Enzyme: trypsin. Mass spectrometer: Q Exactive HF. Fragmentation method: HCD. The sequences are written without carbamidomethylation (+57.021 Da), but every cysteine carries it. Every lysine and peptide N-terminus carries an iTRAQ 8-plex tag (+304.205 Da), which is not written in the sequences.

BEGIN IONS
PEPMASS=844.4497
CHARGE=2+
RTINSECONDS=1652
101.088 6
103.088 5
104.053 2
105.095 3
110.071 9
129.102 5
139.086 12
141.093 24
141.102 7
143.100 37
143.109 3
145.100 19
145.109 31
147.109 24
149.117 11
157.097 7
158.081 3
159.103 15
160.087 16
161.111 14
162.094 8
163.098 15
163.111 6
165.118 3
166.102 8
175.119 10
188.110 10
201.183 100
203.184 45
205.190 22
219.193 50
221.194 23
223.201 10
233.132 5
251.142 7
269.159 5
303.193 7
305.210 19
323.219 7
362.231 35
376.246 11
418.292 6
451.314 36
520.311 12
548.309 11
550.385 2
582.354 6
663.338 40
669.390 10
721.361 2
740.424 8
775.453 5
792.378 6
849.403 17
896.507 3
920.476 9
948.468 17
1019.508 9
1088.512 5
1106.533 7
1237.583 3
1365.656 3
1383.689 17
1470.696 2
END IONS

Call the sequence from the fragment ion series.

Converting the precursor at m/z 844.4497 (2+) to neutral mass gives 1686.885 Da.

y series, read from the C-terminus, starting from water plus a proton (19.018):
y1 451.314: +432.296 = K(+304.21)
y2 582.354: +131.040 = M
y3 669.390: +87.036 = S
y4 740.424: +71.034 = A
y? 896.507: +156.083 = perhaps R, or G + V (order unknown)
Last y ion to whole peptide (MH+): 791.39 = an open gap

b series read N-terminus first; origin at a proton (1.007):
b1 362.231: +361.224 = G with the terminal +304.21
b2 548.309: +186.078 = W
b3 663.338: +115.029 = D
b4 792.378: +129.040 = E
b5 849.403: +57.025 = G
b6 948.468: +99.065 = V
b7 1019.508: +71.040 = A
b8 1106.533: +87.025 = S
b9 1237.583: +131.050 = M
Last b ion to whole peptide (MH+, less water): 432.30 = K(+304.21)

Peptide matched to the spectrum: GWDEGVASMK, computed mass 1686.886 Da.

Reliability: confident
What each peak is: 451.314 = y1, 582.354 = y2, 669.390 = y3, 740.424 = y4, 896.507 = y6, 362.231 = b1, 548.309 = b2, 663.338 = b3, 792.378 = b4, 849.403 = b5, 948.468 = b6, 1019.508 = b7, 1106.533 = b8, 1237.583 = b9, 1088.512 = b8-H2O, 520.311 = a2, 920.476 = a6, 104.053 = imm(M), 305.210 = whole tag